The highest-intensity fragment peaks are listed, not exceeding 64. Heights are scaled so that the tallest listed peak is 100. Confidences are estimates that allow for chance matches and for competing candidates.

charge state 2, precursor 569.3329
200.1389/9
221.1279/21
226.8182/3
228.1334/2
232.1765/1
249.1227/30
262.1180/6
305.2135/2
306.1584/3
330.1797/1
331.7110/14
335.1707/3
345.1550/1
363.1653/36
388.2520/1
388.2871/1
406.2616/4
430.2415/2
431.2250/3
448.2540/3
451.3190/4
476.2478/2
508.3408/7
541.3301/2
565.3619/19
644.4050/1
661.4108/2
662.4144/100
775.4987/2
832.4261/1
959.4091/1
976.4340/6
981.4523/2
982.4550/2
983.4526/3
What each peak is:
y1 451.3190
y2 508.3408
y3 565.3619
y4 662.4144
y4 2+ 331.7110
y5 775.4987
y5 2+ 388.2520
b2 249.1227
b3 363.1653
b4 476.2478
y4-H2O 644.4050
b3-H2O 345.1550
a2 221.1279
a3 335.1707
a4 448.2540
internal NI-CO 200.1389
internal NI 228.1334
internal FN 262.1180
tag ion 305.2135
Leading candidate: TFNIPGGK(tmtpro) [almost certain]
Chemical formula: C46[13C]7H85N11[15N]2O14 | Theoretical neutral mass: 1136.6514 Da | Precursor mass error: -0.2 ppm | Matched intensity: 88% | Backbone bonds with an ion: 6 of 7 | Observed mass: 1136.651 Da | Order not fixed by the main ion series: T1-F2

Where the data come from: Proteolytic enzyme: trypsin. MS instrument: Orbitrap Fusion Lumos.